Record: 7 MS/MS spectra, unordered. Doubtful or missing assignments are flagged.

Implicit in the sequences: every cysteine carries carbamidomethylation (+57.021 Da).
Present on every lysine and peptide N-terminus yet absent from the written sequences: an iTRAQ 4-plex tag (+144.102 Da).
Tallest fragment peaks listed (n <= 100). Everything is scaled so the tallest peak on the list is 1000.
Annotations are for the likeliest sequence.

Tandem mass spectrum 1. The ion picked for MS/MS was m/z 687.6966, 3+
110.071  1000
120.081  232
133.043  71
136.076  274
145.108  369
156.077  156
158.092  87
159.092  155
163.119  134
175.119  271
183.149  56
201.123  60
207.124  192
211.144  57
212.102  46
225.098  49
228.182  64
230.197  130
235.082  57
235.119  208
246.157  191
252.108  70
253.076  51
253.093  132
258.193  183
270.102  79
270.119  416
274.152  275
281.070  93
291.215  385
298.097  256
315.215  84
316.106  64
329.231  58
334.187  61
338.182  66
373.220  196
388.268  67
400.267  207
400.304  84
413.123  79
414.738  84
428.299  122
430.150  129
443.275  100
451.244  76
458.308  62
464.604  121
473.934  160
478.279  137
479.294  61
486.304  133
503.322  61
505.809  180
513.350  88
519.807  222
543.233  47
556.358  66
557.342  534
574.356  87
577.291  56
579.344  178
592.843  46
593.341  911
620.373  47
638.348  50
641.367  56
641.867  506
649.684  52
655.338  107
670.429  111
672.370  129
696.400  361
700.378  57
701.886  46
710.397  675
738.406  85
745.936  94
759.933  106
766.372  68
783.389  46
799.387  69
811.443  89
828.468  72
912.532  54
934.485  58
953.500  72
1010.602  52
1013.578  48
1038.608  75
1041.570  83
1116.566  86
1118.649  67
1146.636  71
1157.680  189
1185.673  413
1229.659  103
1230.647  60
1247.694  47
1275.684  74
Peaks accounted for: 270.119: y2 +HN; 430.150: y3 +C; 543.233: y4 +L; 274.152: b1 +E; 373.220: b2 +V; 486.304: b3 +L; 557.342: b4 +A; 672.370: b5 +D; 828.468: b6 +R; 414.738: b6^2; 1038.608: b8 +PL; 519.807: b8^2; 1185.673: b9 +F; 593.341: b9^2; 641.867: b10^2 +P; 710.397: b11^2 +H; 759.933: b12^2 +V; 252.108: y2-H2O; 253.093: y2-NH3; 413.123: y3-NH3; 811.443: b6-NH3; 701.886: b11-NH3^2; 246.157: a1; 458.308: a3; 1157.680: a9; 183.149: internal-PL-CO; 207.124: internal-PH-CO; 211.144: internal-PL; 235.119: internal-PH; 270.102: internal-CH-CO; 298.097: internal-CH; 334.187: internal-PHV; 110.071: H immonium; 120.081: F immonium; 133.043: C(cam) immonium; 145.108: cleaved tag
Peptide: EVLADRPLFPHVLCHN, 99%
Modified residues: only the fixed ones
Matched intensity: 56%
Species: Mus musculus
Order not fixed by the main ion series: P7-L8, H15-N16

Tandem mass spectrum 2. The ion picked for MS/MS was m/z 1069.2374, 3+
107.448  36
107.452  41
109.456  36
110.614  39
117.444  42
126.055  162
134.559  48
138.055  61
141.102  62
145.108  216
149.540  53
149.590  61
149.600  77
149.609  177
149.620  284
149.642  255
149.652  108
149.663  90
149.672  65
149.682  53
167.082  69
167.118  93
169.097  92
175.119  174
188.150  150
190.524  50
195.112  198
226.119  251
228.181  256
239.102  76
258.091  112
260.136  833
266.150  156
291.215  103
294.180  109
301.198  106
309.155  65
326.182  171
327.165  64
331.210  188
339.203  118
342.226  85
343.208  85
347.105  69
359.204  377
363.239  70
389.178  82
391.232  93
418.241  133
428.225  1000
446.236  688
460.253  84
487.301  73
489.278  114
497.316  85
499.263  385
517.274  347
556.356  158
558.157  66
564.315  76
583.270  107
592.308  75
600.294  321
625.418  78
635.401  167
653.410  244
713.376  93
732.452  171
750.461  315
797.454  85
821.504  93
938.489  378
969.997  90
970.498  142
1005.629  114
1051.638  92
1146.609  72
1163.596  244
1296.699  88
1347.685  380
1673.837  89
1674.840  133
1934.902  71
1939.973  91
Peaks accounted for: 175.119: y1 +R; 343.208: y3 +PA; 600.294: y5 +PC; 713.376: y6 +I; 938.489: y8 +PQ; 1163.596: y10 +PQ; 1347.685: y12 +PS; 1674.840: y15 +PTQ(+0.98); 1939.973: y18 +PPA; 970.498: y18^2; 1296.699: y23^2; 260.136: b1 +D; 359.204: b2 +V; 446.236: b3 +S; 517.274: b4 +A; 326.182: y3-NH3; 583.270: y5-NH3; 428.225: b3-H2O; 499.263: b4-H2O; 331.210: a2; 418.241: a3; 489.278: a4; 141.102: internal-AP-CO; 167.118: internal-PP-CO; 169.097: internal-AP; 195.112: internal-PP; 226.119: internal-PQ; 258.091: internal-PC; 266.150: internal-APP; 294.180: internal-PPV; 339.203: internal-PQI; 391.232: internal-PPPV; 556.356: internal-PVSK; 564.315: internal-PQPQI; 653.410: internal-PPVSK; 750.461: internal-PPPVSK; 145.108: cleaved tag
Peptide: DVSAPPPVSKPPAPTQ(+0.98)PSPQPQIPCPAR, 60%; or DVSAPPPVSKPPAPTQPSPQPQIPCPAR via the M+1 peak, 35%
Species: Mus musculus

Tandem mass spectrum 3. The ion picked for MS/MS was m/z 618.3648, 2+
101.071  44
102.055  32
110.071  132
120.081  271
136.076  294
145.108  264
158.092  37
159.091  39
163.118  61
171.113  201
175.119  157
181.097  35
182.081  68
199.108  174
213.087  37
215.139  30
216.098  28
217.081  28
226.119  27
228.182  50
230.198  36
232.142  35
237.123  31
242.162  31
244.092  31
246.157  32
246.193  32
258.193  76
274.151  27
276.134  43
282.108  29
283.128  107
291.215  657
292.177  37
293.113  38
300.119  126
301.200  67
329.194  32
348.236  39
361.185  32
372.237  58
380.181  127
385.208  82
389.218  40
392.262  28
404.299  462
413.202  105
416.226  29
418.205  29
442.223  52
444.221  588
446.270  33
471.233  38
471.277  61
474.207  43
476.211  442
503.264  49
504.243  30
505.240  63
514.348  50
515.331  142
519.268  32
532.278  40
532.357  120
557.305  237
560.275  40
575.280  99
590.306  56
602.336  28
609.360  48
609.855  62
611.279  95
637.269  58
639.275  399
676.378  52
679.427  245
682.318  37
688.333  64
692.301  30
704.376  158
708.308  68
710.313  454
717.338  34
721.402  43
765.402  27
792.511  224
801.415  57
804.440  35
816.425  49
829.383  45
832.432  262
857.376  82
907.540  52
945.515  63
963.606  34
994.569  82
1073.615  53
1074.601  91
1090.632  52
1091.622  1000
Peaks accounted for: 291.215: y1 +K; 404.299: y2 +L; 532.357: y3 +Q; 679.427: y4 +F; 792.511: y5 +I; 907.540: y6 +D; 994.569: y7 +S; 242.162: b1 +P; 329.194: b2 +S; 444.221: b3 +D; 557.305: b4 +I; 704.376: b5 +F; 832.432: b6 +Q; 945.515: b7 +L; 514.348: y3-H2O; 515.331: y3-NH3; 301.200: a2; 416.226: a3; 676.378: a5; 804.440: a6; 609.360: prec-H2O^2; 609.855: prec-NH3^2; 389.218: internal-IFQ; 504.243: internal-DIFQ; 101.071: Q immonium; 120.081: F immonium; 145.108: cleaved tag
Peptide: PSDIFQLK, 99%
Modified residues: only the fixed ones
Matched intensity: 40%
Species: Mus musculus
Order not fixed by the main ion series: none

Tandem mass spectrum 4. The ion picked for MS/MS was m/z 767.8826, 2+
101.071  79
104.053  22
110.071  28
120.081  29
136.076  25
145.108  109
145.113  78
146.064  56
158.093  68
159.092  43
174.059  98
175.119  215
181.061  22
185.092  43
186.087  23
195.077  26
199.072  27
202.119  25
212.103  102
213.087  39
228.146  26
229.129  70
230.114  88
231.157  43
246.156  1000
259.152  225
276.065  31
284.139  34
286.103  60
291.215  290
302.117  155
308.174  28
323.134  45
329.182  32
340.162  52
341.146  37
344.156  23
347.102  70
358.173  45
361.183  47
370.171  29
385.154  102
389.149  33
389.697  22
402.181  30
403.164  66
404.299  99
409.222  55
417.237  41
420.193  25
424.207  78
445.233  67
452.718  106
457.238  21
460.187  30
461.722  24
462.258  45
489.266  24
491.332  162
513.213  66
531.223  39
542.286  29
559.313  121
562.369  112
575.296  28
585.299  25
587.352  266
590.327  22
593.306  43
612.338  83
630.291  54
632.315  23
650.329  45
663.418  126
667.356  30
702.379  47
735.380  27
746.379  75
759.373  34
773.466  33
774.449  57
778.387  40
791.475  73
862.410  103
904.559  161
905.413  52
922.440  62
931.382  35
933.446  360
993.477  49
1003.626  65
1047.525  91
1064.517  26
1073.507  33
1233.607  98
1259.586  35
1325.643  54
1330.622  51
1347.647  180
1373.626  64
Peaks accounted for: 175.119: y1 +R; 246.156: y2 +A; 361.183: y3 +D; 587.352: y5 +LL; 702.379: y6 +D; 862.410: y7 +C; 933.446: y8 +A; 158.093: y1-NH3; 228.146: y2-H2O; 229.129: y2-NH3; 344.156: y3-NH3; 457.238: y4-NH3; 931.382: b6-NH3; 759.373: prec-NH3^2; 347.102: internal-ACD; 389.149: internal-CDL; 460.187: internal-ACDL; 159.092: W immonium; 145.108: cleaved tag
Peptide: N(+0.98)WRACDLLDAR, 75%; or NWRACDLLDAR via the M+1 peak, 10%
Species: Mus musculus

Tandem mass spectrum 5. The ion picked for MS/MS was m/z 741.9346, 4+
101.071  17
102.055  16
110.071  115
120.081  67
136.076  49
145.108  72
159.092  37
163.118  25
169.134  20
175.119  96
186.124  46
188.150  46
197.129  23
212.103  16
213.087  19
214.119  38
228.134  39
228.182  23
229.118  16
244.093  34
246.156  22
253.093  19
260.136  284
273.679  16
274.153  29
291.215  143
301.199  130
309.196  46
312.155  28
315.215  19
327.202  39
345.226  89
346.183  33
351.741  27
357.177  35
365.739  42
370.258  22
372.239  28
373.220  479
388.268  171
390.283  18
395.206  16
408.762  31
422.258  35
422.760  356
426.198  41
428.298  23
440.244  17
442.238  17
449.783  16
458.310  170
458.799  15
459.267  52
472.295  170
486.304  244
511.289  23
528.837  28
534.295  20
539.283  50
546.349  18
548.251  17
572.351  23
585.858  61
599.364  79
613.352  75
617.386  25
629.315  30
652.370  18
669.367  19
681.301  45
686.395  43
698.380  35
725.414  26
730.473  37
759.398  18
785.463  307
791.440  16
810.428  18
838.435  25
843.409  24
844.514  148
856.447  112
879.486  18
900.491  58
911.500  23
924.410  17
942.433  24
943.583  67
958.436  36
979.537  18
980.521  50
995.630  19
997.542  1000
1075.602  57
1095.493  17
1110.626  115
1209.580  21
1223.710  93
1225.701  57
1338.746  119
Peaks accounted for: 291.215: y1 +K; 388.268: y2 +P; 599.364: y4 +PN; 759.398: y5 +C; 856.447: y6 +P; 1225.701: y8 +PK; 613.352: y8^2; 791.440: y11^2 +DQL; 546.349: b2 +KE; 273.679: b2^2; 617.386: b3 +A; 309.196: b3^2; 730.473: b4 +L; 365.739: b4^2; 844.514: b5 +N; 422.760: b5^2; 943.583: b6 +V; 472.295: b6^2; 528.837: b7^2 +I; 585.858: b8^2 +N; 370.258: y2-H2O; 186.124: y2-NH3^2; 725.414: y10-NH3^2; 327.202: internal-LNV; 357.177: internal-IDQ; 838.435: internal-PKPCPN; 101.071: Q immonium; 102.055: E immonium; 145.108: cleaved tag
Peptide: KEALNVINVIDQLPKPCPNPK via the M+1 peak, 98%
Modified residues: only the fixed ones
Matched intensity: 29%
Species: Mus musculus
Order not fixed by the main ion series: K1-E2, V9-I10, D11-L13, P14-K15, P18-N19

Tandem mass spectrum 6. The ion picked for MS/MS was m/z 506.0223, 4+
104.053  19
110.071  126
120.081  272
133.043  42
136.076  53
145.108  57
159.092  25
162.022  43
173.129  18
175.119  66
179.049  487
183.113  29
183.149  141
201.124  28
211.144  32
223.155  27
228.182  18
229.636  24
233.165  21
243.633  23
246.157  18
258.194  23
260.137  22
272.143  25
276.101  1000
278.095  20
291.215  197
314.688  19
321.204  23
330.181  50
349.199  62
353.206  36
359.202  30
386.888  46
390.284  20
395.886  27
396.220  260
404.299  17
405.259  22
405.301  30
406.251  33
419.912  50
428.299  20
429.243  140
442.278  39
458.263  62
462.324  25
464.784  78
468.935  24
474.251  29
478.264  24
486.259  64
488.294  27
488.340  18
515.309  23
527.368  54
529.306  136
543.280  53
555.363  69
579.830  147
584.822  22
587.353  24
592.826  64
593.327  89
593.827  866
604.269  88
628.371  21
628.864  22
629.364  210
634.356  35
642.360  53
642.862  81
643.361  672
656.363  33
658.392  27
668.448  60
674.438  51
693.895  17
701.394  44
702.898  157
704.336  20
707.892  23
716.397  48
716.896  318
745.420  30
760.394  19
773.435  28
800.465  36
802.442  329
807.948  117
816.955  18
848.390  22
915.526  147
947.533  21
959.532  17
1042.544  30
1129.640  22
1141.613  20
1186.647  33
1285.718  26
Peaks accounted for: 179.049: y1 +C; 276.101: y2 +P; 349.199: b2 +GF; 486.259: b3 +H; 243.633: b3^2; 543.280: b4 +G; 272.143: b4^2; 656.363: b5 +I; 464.784: b6^2 +K; 529.306: b7^2 +E; 353.206: b7^3; 1186.647: b8 +E; 593.827: b8^2; 396.220: b8^3; 1285.718: b9 +V; 643.361: b9^2; 429.243: b9^3; 716.896: b10^2 +F; 478.264: b10^3; 773.435: b11^2 +L; 816.955: b12^2 +S; 584.822: b8-H2O^2; 634.356: b9-H2O^2; 707.892: b10-H2O^2; 807.948: b12-H2O^2; 321.204: a2; 458.263: a3; 628.371: a5; 173.129: internal-LS-CO; 183.113: internal-LS-H2O; 183.149: internal-IP-CO; 201.124: internal-LS; 211.144: internal-IP; 110.071: H immonium; 120.081: F immonium; 133.043: C(cam) immonium; 145.108: cleaved tag
Peptide: GFHGIKEEVFLSIPC, 99%
Modified residues: only the fixed ones
Matched intensity: 63%
Species: Mus musculus
Order not fixed by the main ion series: G1-F2

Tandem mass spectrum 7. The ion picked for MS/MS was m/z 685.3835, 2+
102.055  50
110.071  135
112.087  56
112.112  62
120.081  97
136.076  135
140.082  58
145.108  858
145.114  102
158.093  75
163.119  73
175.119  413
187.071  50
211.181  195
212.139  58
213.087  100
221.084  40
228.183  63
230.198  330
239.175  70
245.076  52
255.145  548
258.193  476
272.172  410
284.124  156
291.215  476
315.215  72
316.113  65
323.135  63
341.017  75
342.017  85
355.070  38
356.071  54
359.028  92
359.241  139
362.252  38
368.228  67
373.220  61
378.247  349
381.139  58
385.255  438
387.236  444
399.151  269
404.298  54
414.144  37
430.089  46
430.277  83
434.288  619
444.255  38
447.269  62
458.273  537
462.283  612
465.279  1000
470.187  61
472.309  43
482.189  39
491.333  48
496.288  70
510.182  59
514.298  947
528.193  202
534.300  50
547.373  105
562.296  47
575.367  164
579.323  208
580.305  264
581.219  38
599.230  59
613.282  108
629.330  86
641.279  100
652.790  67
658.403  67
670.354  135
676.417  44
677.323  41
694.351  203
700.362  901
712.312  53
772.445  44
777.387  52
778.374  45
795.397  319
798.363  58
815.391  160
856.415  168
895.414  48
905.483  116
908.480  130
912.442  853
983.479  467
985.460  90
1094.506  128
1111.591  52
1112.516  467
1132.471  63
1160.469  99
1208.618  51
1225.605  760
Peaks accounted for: 291.215: y1 +K; 378.247: y2 +S; 465.279: y3 +S; 580.305: y4 +N(+0.98); 694.351: y5 +N; 795.397: y6 +T; 908.480: y7 +I; 258.193: b1 +L; 315.215: b2 +G; 462.283: b3 +F; 575.367: b4 +I; 676.417: b5 +T; 905.483: b7 +NN(+0.98); 447.269: y3-H2O; 562.296: y4-H2O; 677.323: y5-NH3; 777.387: y6-H2O; 778.374: y6-NH3; 658.403: b5-H2O; 772.445: b6-H2O; 230.198: a1; 434.288: a3; 547.373: a4; 120.081: F immonium; 145.108: cleaved tag
Peptide: LGFITNN(+0.98)SSK, 98%
Modified residues: deamidation on N7
Matched intensity: 35%
Species: Mus musculus
Order not fixed by the main ion series: none

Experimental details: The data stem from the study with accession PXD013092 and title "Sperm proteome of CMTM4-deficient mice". Sample: Mus musculus. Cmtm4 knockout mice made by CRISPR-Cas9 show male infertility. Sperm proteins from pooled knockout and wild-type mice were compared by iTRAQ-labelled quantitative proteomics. Cleaved with trypsin. Spectra were acquired on Q Exactive.